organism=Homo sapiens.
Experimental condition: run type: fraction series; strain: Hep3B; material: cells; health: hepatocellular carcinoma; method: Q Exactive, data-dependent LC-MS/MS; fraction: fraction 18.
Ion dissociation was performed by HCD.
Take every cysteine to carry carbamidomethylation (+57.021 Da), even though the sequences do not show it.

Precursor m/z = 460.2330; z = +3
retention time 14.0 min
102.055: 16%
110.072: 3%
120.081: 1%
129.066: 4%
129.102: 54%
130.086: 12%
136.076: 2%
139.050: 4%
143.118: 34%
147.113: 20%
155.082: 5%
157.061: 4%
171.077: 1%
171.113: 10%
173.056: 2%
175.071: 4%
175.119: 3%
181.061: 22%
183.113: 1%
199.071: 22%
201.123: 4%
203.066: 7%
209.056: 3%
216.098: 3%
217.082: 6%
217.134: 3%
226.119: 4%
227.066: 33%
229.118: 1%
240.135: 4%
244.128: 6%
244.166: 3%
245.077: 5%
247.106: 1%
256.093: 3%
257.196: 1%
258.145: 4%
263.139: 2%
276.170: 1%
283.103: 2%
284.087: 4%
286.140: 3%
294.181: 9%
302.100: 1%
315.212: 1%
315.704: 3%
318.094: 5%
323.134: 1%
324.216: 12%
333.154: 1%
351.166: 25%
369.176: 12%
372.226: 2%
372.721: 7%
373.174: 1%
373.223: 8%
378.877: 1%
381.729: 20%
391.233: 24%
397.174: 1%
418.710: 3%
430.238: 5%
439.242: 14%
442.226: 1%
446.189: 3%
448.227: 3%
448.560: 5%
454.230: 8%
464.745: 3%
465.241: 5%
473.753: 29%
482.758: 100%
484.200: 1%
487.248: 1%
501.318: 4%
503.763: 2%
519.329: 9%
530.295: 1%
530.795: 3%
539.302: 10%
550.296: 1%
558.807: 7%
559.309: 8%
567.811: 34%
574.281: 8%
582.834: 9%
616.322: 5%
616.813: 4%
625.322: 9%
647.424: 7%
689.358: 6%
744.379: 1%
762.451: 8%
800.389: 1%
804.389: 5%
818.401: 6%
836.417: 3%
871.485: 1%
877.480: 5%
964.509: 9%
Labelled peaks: 482.758 -> y8(2+), 129.102 -> y1-18, 143.118 -> GL-28 internal, 567.811 -> y10(2+), 227.066 -> b2-18, 473.753 -> y8-18(2+), 391.233 -> y3, 147.113 -> y1, 381.729 -> y6(2+), 102.055 -> a1, 439.242 -> y7(2+), 324.216 -> y5(2+), 130.086 -> y1-17, 539.302 -> y9(2+), 171.113 -> GL internal, 519.329 -> y4, 625.322 -> y11(2+), 964.509 -> y8, 294.181 -> y2, 373.223 -> y3-18, 559.309 -> y10-18(2+) isotope, 762.451 -> y6, 454.230 -> precursor-18(3+), 647.424 -> y5, 372.721 -> y6-18(2+), 203.066 -> SD internal, 558.807 -> y10-18(2+), 244.128 -> DK internal, 217.082 -> a2, 318.094 -> SDD internal, 877.480 -> y7, 616.322 -> y11-18(2+), 430.238 -> y7-18(2+), 245.077 -> b2, 201.123 -> LS internal, 284.087 -> b3-18, 501.318 -> y4-18, 240.135 -> GLS-18 internal, 258.145 -> GLS internal, 175.071 -> SD-28 internal, 616.813 -> y11-17(2+), 315.704 -> y5-17(2+), 446.189 -> SDDK internal, 286.140 -> DGL internal, 173.056 -> DG internal, 372.226 -> DKK internal, 397.174 -> b4-18, 530.295 -> y9-18(2+), 487.248 -> DDKK internal, 302.100 -> b3, 257.196 -> KK internal, 373.174 -> DGLS internal, 183.113 -> LS-18 internal, 484.200 -> b5-18, 378.877 -> y10(3+), 276.170 -> y2-18, 120.081 -> F immonium
Likeliest peptide: EDGLSDDKKPFK [0.99]
Precursor mass error: -0.3 ppm
Bonds covered: 11 of 11
Protein: Caldesmon (CALD1, Q05682)
Organism: Homo sapiens
Neutral mass: 1377.677 Da
Stretches of unproven order: none